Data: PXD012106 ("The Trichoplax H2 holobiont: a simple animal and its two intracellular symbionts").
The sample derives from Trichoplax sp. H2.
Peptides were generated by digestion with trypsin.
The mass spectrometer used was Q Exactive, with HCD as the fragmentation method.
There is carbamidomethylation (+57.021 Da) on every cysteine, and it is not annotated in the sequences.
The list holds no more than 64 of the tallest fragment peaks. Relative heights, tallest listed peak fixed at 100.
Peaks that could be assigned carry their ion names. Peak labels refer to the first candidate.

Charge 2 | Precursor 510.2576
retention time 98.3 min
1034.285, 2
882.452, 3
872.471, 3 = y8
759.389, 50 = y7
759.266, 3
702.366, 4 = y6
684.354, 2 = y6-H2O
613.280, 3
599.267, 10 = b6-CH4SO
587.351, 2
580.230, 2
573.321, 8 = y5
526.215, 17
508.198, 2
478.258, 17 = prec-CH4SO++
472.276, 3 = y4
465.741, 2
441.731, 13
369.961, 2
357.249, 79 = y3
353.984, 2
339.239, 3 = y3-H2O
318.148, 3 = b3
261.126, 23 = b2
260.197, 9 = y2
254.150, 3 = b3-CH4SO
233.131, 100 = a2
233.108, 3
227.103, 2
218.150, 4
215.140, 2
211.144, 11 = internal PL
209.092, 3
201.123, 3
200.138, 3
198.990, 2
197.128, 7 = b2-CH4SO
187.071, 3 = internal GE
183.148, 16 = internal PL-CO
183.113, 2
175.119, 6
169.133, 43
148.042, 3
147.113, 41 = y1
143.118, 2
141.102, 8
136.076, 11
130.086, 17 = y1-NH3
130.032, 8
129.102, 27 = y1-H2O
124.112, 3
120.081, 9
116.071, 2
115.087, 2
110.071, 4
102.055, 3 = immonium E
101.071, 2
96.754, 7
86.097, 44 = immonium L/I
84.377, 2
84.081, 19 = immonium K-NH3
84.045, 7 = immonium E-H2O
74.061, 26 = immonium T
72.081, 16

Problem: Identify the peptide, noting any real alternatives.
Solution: M[+15.9949]LGETDPLK
Confidence in the match: 0.99

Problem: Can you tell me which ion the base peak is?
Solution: The ion observed at m/z 233.131 is a2. It represents the first 2 residues (ML), charge 1+, minus CO.